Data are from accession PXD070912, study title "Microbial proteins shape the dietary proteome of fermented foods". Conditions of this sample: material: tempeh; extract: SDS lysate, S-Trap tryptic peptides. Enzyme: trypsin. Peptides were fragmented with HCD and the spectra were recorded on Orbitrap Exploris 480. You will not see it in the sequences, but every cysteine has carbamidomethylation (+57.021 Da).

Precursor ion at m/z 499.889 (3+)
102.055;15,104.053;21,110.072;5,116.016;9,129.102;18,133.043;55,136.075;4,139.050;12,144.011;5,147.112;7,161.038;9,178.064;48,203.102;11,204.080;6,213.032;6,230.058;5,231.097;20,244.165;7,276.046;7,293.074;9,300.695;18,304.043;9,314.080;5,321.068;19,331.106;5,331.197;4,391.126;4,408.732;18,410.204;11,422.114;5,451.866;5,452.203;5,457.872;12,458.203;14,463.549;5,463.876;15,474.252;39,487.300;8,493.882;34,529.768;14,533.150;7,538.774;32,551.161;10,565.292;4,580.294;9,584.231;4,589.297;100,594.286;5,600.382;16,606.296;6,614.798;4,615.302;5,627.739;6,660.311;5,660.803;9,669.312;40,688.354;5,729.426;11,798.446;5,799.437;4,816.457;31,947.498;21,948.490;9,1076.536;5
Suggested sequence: CCTEMSELRSPK (prob. 0.99)
Chemical formula: C58H100N18O22S3 | Intensity explained: 72%
What each peak is: y1 147.11, y2 244.17, y3 331.20, y4 487.30, y5 600.38, y5^2 300.70, y6 729.43, y7 816.46, y7^2 408.73, y8 947.50, y8^2 474.25, y9 1076.54, y9^2 538.77, y10^2 589.30, y11^2 669.31, b2 321.07, b3 422.11, b4 551.16, b9^2 584.23, y1-H2O 129.10, y7-H2O 798.45, y7-NH3 799.44, y9-H2O^2 529.77, y10-H2O^2 580.29, y11-H2O^2 660.31, y11-NH3^2 660.80, b4-H2O 533.15, a1 133.04, a2 293.07, precursor-H2O^3 493.88, TE-CO internal 203.10, TE internal 231.10, CTE internal 391.13, E immonium 102.06, M immonium 104.05